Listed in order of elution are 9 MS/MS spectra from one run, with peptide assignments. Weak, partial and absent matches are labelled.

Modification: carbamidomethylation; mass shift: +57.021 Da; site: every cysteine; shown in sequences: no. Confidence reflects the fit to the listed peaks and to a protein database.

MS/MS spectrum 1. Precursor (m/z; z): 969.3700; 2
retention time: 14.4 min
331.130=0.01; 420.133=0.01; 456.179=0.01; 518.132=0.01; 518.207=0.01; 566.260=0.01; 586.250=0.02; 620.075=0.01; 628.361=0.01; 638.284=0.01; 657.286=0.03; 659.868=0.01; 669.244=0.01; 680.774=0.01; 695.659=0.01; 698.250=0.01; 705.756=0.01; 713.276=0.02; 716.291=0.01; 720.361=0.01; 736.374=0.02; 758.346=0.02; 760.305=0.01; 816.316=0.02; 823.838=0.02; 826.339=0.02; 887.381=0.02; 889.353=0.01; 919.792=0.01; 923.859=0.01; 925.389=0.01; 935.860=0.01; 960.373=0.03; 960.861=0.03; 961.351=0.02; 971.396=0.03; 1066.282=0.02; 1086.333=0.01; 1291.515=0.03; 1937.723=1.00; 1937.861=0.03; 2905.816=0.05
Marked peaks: precursor = 1937.72, precursor-NH3 2+ = 960.86, precursor-H2O 2+ = 960.37, y5 = 657.29, y4 = 586.25, y6 = 758.35, y7 = 887.38, y13 2+ = 823.84, b3 = 420.13, b4-NH3 = 518.13
Likeliest peptide: MCQDLNECETAHNCR (prob. 45%) or MCQDINECETAHNCR (prob. 45%)
Precursor neutral mass: 1936.725 Da

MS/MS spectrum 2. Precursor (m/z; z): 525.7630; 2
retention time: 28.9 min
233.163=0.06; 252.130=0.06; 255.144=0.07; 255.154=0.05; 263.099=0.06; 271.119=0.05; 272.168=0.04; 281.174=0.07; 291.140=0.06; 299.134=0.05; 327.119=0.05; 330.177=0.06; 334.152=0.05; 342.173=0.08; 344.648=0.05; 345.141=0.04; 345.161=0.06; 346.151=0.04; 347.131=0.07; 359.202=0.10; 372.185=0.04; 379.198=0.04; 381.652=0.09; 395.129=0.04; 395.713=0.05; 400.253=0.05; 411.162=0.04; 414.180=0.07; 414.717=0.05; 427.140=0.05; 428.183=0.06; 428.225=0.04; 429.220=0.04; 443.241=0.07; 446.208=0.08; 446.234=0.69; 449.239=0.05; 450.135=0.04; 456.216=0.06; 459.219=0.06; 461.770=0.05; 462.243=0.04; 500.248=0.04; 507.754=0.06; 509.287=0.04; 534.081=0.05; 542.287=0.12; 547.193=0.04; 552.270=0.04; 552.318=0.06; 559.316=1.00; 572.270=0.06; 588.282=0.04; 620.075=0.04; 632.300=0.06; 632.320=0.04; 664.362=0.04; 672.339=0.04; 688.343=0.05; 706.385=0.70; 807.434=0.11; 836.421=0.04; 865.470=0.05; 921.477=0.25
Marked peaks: y5 = 559.32, y6 = 706.39, y4 = 446.23, y9 = 921.48, y5-NH3 = 542.29, y7 = 807.43, y3 = 359.20, y3-NH3 = 342.17, y2-NH3 = 255.14, int. TFLS = 449.24, b4 = 345.14, y2 = 272.17, y4-H2O = 428.23
Likeliest peptide: EGGTFLSSPR (prob. 99%)
Calculated mass: 1049.5142 Da
Cleavages seen: 7 of 9
Precursor neutral mass: 1049.511 Da

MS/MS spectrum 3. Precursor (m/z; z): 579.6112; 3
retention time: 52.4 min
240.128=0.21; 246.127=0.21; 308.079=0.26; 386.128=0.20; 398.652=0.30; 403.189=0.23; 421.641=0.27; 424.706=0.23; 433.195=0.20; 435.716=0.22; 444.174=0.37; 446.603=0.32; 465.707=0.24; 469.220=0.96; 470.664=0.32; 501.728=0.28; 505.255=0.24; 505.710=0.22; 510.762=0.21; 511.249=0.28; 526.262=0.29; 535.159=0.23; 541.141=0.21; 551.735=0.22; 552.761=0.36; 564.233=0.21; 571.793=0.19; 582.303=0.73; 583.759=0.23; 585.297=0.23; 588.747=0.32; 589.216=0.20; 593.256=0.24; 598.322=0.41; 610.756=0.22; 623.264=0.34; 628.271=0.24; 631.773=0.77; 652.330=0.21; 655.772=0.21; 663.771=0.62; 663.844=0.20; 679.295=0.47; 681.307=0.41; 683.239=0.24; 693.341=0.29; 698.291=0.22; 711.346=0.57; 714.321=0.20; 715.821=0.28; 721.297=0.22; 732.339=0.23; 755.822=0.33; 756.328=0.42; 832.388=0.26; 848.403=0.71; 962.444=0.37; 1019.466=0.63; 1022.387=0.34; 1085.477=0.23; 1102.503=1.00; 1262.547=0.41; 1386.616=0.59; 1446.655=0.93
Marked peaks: y9-CH4SO = 1102.50, y3 = 469.22, y12-CH4SO = 1446.66, y10-CH4SO 2+ = 631.77, y4 = 582.30, y6 = 848.40, y8 = 1019.47, y10 2+ = 663.77, y5 = 711.35, y12 2+ isotope = 756.33, y7 = 962.44, y12 2+ = 755.82, y5-H2O = 693.34, y8-NH3 2+ = 501.73, y6 2+ = 424.71, y9 2+ = 583.76
Likeliest peptide: ILALCM[+15.9949]GNHELYMR (prob. 99%)
Calculated mass: 1735.8208 Da
Cleavages seen: 9 of 13
Precursor neutral mass: 1735.812 Da

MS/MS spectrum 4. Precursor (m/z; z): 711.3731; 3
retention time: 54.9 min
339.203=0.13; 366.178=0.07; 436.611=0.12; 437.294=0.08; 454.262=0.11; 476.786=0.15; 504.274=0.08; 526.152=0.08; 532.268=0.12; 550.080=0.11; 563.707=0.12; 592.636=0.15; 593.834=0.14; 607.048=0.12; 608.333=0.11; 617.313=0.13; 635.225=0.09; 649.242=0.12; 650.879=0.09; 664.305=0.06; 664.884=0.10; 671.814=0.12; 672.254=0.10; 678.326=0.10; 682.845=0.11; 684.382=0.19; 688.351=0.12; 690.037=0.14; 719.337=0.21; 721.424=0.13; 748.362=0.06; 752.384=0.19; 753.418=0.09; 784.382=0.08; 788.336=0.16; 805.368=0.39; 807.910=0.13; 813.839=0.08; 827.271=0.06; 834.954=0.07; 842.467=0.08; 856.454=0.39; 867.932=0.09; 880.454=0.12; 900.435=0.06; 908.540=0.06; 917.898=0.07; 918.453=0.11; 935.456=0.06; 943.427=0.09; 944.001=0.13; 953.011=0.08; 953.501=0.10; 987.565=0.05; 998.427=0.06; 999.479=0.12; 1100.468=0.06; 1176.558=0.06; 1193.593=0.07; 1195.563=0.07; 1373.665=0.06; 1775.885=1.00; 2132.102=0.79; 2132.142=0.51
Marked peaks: y15 = 1775.89, precursor = 2132.10, y7 = 805.37, y12 2+ = 719.34, b12-NH3 2+ = 684.38, y7-NH3 = 788.34, y15 3+ = 592.64, precursor-CH4SO 3+ = 690.04, b3-H2O = 339.20, y16-NH3 2+ = 944.00, b4 = 454.26, y8 = 918.45, y4 = 504.27, y10 = 1193.59, y10-NH3 = 1176.56, y12-CH4SO = 1373.67, y6 = 748.36, y8-H2O = 900.44
Likeliest peptide: DLKPIKPM[+15.9949]QFLGDEETVR (prob. 90%)
Calculated mass: 2131.0983 Da
Cleavages seen: 8 of 17
Precursor neutral mass: 2131.097 Da

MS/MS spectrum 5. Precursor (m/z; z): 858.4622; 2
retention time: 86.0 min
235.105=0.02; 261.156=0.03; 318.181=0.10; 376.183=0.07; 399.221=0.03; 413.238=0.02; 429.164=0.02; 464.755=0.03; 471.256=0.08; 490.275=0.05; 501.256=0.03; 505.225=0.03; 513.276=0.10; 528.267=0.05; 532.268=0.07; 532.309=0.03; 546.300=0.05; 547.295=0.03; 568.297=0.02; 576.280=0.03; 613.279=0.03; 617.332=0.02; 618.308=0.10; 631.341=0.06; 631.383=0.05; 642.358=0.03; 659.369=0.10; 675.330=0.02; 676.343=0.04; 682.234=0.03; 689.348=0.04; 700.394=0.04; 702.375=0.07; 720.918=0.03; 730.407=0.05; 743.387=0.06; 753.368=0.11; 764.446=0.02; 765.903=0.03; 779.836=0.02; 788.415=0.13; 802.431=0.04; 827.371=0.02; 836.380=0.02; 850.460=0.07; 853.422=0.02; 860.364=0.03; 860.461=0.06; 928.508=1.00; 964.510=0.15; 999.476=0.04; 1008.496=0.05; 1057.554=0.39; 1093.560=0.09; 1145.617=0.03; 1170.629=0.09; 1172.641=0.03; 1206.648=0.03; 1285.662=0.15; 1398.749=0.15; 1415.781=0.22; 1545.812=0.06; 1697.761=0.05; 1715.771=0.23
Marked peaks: y8 = 928.51, y9 = 1057.55, y11 = 1285.66, y12 = 1398.75, b7 = 788.42, b6 = 659.37, b3 = 318.18, y10 = 1170.63, int. FID = 376.18, y4 = 532.27, y5 = 631.34, y13 = 1545.81, a6 = 631.38, y6 = 730.41, b5 = 546.30, y8 2+ = 464.76
Likeliest peptide: AVFIDLEPTVVDEIR (prob. 99%)
Calculated mass: 1714.9142 Da
Cleavages seen: 9 of 14
Precursor neutral mass: 1714.910 Da

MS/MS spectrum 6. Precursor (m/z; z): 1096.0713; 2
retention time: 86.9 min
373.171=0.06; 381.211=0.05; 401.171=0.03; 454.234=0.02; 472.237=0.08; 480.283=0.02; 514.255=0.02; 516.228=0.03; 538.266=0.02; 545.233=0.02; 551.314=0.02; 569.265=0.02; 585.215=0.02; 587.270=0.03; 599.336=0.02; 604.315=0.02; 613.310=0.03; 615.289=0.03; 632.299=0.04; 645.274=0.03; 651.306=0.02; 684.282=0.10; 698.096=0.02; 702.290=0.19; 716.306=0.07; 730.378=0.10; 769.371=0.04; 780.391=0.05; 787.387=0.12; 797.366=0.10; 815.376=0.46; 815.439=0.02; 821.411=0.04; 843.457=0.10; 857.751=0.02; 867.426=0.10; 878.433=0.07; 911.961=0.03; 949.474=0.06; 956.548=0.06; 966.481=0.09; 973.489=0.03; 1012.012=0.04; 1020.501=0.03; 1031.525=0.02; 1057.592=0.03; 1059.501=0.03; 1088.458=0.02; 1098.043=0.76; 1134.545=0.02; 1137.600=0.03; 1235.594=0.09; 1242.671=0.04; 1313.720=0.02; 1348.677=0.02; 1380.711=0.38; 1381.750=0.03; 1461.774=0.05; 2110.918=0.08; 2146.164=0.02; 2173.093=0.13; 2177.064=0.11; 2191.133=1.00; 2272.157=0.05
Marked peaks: precursor = 2191.13, b7 = 730.38, b8 = 843.46, y12 = 1235.59, y8 = 878.43, b9 = 956.55, y9 = 949.47, y14 = 1461.77, y7 = 821.41, b12 = 1242.67, b10 = 1057.59, y10 = 1020.50, y13 = 1348.68, y5 = 651.31, y11 = 1134.55, b13 = 1313.72
Likeliest peptide: LMGVETVILTNAAGGLNQDFK (prob. 90%)
Calculated mass: 2190.1355 Da
Cleavages seen: 9 of 20
Precursor neutral mass: 2190.128 Da

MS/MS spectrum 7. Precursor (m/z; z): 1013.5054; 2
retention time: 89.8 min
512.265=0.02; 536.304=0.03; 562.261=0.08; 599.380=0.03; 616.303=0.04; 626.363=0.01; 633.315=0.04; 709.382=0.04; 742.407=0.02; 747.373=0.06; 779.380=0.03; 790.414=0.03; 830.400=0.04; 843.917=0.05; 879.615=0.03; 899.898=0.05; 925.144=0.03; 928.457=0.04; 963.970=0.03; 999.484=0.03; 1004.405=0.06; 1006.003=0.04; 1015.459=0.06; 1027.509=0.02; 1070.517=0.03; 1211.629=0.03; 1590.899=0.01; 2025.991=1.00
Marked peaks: precursor = 2025.99, b9 = 928.46, y11 = 1211.63, y4 = 536.30, y18 2+ = 963.97, y9 = 1027.51
Likeliest peptide: VPSTETEALASSLM[+15.9949]GLFEK (prob. 90%)
Calculated mass: 2024.9976 Da
Cleavages seen: 5 of 18
Precursor neutral mass: 2024.996 Da

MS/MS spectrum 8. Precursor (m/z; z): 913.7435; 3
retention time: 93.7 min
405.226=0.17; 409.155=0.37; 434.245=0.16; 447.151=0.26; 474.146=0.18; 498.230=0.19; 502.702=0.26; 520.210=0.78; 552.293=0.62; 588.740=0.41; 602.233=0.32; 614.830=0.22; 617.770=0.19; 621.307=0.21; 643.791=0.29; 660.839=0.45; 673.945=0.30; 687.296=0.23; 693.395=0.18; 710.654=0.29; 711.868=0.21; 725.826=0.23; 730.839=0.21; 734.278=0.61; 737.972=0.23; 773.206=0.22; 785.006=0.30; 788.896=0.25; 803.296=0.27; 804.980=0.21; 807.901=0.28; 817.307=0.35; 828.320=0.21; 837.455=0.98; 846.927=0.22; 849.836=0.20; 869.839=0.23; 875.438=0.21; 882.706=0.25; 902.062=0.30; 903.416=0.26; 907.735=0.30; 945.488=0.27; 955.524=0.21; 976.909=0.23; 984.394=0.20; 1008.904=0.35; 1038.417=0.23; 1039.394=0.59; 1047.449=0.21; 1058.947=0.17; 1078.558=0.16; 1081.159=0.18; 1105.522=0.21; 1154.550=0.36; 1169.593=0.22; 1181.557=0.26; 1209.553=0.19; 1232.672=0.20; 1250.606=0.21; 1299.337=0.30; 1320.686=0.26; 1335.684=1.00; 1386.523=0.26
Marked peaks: y11 = 1335.68, y7 = 837.46, b10 2+ = 520.21, y4 = 552.29, b7 = 734.28, b10 = 1039.39, b8-H2O 2+ = 409.16, b8-H2O = 817.31, precursor-H2O 3+ = 907.74, b13-H2O = 1386.52, y12 2+ = 711.87, b16-H2O 2+ = 849.84, b19 2+ = 1058.95, y3 = 405.23
Likeliest peptide: HSDGSYSTFGYDSPNTWLTAFVMR (prob. 90%)
Calculated mass: 2738.2071 Da
Cleavages seen: 8 of 23
Precursor neutral mass: 2738.209 Da

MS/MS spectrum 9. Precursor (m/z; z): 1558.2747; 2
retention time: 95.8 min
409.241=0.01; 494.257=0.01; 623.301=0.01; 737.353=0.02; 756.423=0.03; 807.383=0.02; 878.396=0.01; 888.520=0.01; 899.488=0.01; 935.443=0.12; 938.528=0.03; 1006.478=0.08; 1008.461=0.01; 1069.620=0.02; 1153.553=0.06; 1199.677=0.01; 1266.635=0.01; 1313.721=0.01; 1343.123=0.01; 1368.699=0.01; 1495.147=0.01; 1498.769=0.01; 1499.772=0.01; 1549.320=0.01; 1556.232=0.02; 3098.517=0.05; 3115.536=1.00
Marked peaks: precursor = 3115.54, y8 = 935.44, y9 = 1006.48, y10 = 1153.55, b9 = 756.42, b11-H2O = 938.53, b12 = 1069.62, y5 = 623.30, b16 isotope = 1499.77, y4 = 494.26, y11 = 1266.64, b16 = 1498.77
Likeliest peptide: TAVAAAGLTSLLENEGSYTIFAPTNEAFEK (prob. 90%)
Calculated mass: 3114.5397 Da
Cleavages seen: 9 of 29
Precursor neutral mass: 3114.535 Da

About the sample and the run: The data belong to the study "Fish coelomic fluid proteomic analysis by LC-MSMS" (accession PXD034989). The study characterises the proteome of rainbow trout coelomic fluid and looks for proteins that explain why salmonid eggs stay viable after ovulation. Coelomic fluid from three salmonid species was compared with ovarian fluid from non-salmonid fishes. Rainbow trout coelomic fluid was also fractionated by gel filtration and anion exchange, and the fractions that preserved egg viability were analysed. Peptides were produced with trypsin as the protease. Acquired on timsTOF Pro.